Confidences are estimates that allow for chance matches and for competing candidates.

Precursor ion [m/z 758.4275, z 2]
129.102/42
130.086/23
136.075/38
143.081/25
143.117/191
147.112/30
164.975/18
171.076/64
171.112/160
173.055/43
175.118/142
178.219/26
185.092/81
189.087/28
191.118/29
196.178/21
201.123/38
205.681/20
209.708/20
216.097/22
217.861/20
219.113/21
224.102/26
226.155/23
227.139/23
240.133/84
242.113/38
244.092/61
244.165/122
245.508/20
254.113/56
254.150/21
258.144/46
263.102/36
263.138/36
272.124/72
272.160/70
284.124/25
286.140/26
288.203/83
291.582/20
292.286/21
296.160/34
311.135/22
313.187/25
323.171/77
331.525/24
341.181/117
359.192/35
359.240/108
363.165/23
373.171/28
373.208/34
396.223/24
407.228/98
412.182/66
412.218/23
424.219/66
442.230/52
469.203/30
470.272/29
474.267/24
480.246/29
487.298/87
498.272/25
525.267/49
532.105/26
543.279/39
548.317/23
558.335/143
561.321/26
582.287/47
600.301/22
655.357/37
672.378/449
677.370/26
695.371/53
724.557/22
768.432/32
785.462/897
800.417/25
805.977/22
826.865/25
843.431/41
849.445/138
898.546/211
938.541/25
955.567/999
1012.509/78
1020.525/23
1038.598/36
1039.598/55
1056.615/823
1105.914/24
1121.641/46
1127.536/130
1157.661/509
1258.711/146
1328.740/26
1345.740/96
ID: GLSTTTGILNAQAIR
Confidence in the match: 99%
Mods: none; Chemical formula: C64H114N20O22; Error: -0.8 ppm; Intensity explained: 69%; Backbone bonds with an ion: 13 of 14; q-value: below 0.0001; Protein match: Ig-like domain-containing protein (Fjoh_2273, A5FHL5); Residues: 73-87; Organism: Flavobacterium johnsoniae; Measured neutral mass: 1514.840 Da
Fragment annotation:
  143.117 a2+
  171.076 internal ST-H2O
  171.112 b2+
  175.118 y1+
  189.087 internal ST
  201.123 internal LS
  240.133 b3-H2O+
  254.150 internal TGI-H2O
  258.144 b3+
  272.160 internal TGI
  288.203 y2+
  313.187 internal QAI
  341.181 b4-H2O+
  359.192 b4+
  359.240 y3+
  373.208 internal TTGI
  442.230 b5-H2O+
  470.272 y4-NH3+
  487.298 y4+
  543.279 b6-H2O+
  558.335 y5+
  600.301 b7-H2O+
  655.357 y6-NH3+
  672.378 y6+
  768.432 y7-NH3+
  785.462 y7+
  898.546 y8+
  938.541 y9-NH3+
  955.567 y9+
  1038.598 y10-H2O+
  1056.615 y10+
  1157.661 y11+
  1258.711 y12+
  1345.740 y13+
Further peaks fit a co-eluting peptide: GDAFDYGNASIYPK, charge 2, m/z 759.35; its peaks: y1+ 147.112, b2+ 173.055, b3+ 244.092, y2+ 244.165, y3+ 407.228, y8+ 849.445, y9+ 1012.509, y10+ 1127.536

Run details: Derived from Flavobacterium johnsoniae UW101. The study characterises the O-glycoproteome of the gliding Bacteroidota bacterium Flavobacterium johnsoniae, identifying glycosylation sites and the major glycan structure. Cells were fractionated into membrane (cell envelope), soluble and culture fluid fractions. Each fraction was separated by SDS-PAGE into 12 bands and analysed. Experimental condition: strain: UW101; extract: SDS-PAGE gel bands, trypsin digest. The proteins underwent trypsin digestion. Mass spectrometer used: Orbitrap Fusion Lumos.